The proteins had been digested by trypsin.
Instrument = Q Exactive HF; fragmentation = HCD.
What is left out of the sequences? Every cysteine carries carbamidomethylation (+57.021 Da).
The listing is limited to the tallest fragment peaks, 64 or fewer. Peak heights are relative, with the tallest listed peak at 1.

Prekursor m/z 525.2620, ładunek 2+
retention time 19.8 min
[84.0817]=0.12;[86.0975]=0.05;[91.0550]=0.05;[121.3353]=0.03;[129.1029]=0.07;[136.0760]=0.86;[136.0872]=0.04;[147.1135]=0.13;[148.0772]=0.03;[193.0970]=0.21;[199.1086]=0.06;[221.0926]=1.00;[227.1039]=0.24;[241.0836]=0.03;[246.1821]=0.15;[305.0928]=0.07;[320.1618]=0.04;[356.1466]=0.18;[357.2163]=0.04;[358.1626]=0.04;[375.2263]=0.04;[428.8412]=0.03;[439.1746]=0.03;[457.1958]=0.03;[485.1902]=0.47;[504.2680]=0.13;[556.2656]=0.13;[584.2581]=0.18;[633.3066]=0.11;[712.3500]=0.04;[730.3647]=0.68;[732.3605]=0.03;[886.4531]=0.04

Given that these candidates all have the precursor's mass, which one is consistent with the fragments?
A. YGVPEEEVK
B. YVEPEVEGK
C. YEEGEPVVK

The peptide is YGVPEEEVK (A). Matched b and y ions by option: 9 for A, 2 for B and 3 for C.

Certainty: confident, 99%
Peak annotations: {"b_2": 221.0926, "imm(Y)": 136.0760, "y_6": 730.3647, "int PEEE": 485.1902, "int PE": 227.1039, "a_2": 193.0970, "int PEEEV": 584.2581, "int PEE": 356.1466, "y_2": 246.1821, "y_1": 147.1135, "y_4": 504.2680, "imm(K-NH3)": 84.0817, "y_5": 633.3066, "y_1-H2O": 129.1029, "int PE-CO": 199.1086, "int EEV": 358.1626, "b_3": 320.1618, "y_3-H2O": 357.2163, "y_8": 886.4531, "y_6-H2O": 712.3500, "y_3": 375.2263}